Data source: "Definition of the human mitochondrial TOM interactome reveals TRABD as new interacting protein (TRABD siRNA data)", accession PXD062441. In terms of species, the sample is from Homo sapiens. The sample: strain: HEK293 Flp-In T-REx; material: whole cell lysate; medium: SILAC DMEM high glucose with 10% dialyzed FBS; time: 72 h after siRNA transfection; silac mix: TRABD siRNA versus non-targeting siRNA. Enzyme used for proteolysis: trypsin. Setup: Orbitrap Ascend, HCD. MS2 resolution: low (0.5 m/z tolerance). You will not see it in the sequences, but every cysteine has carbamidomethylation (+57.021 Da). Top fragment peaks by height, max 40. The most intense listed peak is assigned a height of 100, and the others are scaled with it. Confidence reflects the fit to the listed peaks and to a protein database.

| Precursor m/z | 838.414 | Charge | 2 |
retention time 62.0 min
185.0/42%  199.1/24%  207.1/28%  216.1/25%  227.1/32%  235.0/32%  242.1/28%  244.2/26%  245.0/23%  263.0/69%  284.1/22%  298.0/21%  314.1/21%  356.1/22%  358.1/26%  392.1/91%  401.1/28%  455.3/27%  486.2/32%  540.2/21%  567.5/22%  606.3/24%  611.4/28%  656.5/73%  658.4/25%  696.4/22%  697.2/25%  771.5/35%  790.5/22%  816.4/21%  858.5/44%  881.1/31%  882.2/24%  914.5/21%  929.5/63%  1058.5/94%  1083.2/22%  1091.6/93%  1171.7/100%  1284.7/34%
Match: FDEILEASDGIMVAR(+10)
Match probability: 99%
PTMs: a heavy SILAC label on R15; Chemical formula: C66[13C]6H116N14[15N]4O25S; Calculated mass: 1674.8162 Da; Share of listed intensity explained: 48%; Bond coverage: 10 of 14; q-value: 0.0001; Protein's organism: Homo sapiens; Measured neutral mass: 1674.813 Da; Residues the ladder does not order: F1-D2, G10-I11, M12-A14
Assigned peaks: 185.0 y1 | 235.0 a2 | 263.0 b2 | 392.1 b3 | 486.2 y4 | 656.5 y6 | 771.5 y7 | 858.5 y8 | 929.5 y9 | 1058.5 y10 | 1171.7 y11 | 1284.7 y12